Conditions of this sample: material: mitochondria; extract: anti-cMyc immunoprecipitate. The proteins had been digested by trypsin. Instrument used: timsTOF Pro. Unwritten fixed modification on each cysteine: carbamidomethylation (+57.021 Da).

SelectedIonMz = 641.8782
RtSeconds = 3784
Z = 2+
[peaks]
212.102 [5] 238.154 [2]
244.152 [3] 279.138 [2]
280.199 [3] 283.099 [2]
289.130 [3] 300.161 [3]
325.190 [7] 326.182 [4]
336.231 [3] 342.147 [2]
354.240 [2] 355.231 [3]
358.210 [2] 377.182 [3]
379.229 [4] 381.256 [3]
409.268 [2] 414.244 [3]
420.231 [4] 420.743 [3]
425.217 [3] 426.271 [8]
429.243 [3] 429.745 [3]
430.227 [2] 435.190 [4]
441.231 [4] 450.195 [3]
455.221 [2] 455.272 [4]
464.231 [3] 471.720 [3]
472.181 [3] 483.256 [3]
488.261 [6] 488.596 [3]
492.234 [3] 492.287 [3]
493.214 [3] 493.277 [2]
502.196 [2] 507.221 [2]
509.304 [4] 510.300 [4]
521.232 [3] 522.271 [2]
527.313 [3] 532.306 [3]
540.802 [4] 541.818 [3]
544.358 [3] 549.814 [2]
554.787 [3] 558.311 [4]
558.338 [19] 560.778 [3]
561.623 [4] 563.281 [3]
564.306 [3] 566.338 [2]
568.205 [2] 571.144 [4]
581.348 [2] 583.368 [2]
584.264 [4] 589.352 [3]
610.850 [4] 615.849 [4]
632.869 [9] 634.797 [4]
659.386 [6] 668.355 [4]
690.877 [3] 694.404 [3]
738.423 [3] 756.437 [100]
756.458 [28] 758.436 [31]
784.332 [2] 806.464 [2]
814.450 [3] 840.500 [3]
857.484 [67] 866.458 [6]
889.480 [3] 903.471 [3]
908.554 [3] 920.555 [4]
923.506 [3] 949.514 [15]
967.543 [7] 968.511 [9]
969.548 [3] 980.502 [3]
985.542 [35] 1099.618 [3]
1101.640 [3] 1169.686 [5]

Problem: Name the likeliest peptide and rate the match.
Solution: LAIQTPTGNIVR
ID confidence: confident, 99%

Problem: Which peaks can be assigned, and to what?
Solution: 280.199 b3-H2O+, 426.271 b4+, 429.243 y8++, 483.256 internal PTGNI, 493.277 y9++, 509.304 b5-H2O+, 510.300 b5-NH3+, 527.313 b5+, 540.802 y10-H2O++, 549.814 y10++, 558.338 y5+, 632.869 parent-H2O++, 659.386 y6+, 738.423 y7-H2O+, 756.437 y7+, 857.484 y8+, 967.543 y9-H2O+, 968.511 y9-NH3+, 985.542 y9+, 1169.686 y11+

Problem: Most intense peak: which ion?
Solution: m/z 756.437 is due to y7+, that is, the last 7 residues (PTGNIVR), charge 1+.